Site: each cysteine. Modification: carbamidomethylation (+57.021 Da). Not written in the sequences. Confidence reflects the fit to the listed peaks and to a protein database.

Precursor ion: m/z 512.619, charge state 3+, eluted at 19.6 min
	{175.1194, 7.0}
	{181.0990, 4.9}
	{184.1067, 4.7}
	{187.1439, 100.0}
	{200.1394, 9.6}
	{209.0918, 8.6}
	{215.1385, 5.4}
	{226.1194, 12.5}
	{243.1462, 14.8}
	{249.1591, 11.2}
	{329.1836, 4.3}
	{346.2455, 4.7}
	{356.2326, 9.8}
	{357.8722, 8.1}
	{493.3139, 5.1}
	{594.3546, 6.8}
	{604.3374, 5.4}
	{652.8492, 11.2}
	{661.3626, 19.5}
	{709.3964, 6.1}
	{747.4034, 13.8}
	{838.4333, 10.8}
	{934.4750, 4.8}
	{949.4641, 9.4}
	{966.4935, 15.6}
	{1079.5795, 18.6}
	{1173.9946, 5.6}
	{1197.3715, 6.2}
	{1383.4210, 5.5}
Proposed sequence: TINKIQEDTFAKK
Reliability: high, 99%
Other contenders: none in contention
Mods: none
Molecular formula: C68H114N18O22
Explained intensity: 73%
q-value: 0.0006
Neutral mass: 1534.835 Da
Stretches of unproven order: T1-I2, A11-K13
Peak labels:
m/z 187.1439: a2
m/z 200.1394: int AK
m/z 215.1385: b2
m/z 243.1462: int NK
m/z 329.1836: b3
m/z 346.2455: y3
m/z 356.2326: int INK
m/z 493.3139: y4
m/z 594.3546: y5
m/z 604.3374: y10(2+)
m/z 652.8492: y11-17(2+)
m/z 661.3626: y11(2+)
m/z 709.3964: y6
m/z 838.4333: y7
m/z 949.4641: y8-17
m/z 966.4935: y8
m/z 1079.5795: y9

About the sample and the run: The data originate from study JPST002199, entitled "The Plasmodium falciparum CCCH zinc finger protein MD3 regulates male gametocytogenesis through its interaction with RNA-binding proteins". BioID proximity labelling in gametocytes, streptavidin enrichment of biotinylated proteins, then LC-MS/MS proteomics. Recorded for this sample: organism: Plasmodium falciparum. Digestion protease: trypsin. These are HCD spectra.